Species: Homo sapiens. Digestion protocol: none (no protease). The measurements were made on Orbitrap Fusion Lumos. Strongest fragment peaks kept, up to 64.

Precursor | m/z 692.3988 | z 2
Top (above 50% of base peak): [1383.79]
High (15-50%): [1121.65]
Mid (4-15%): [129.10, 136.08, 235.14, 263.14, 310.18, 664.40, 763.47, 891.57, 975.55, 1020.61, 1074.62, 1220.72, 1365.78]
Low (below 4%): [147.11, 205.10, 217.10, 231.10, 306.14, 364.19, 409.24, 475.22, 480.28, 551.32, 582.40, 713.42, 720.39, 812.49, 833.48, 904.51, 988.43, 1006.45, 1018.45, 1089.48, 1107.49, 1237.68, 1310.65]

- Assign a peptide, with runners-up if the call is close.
  YVTEKVLAAVYK
Probability correct: 0.99
Alternative assignments: none

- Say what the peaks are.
  1383.79: precursor | 1121.65: y(10) | 235.14: a(2) | 891.57: y(8) | 763.47: y(7) | 975.55: b(9) | 1074.62: b(10) | 310.18: y(2) | 1220.72: y(11) | 664.40: y(6) | 136.08: imm Y | 129.10: y(1)-H2O | 263.14: b(2) | 1020.61: y(9) | 551.32: y(5) | 720.39: b(6) | 147.11: y(1) | 904.51: b(8) | 1237.68: b(11) | 833.48: b(7) | 409.24: y(3) | 364.19: b(3) | 231.10: int. TE | 480.28: y(4) | 475.22: b(4)-H2O

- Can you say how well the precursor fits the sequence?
  m/z (calc) = 692.3978; error = +1.5 ppm.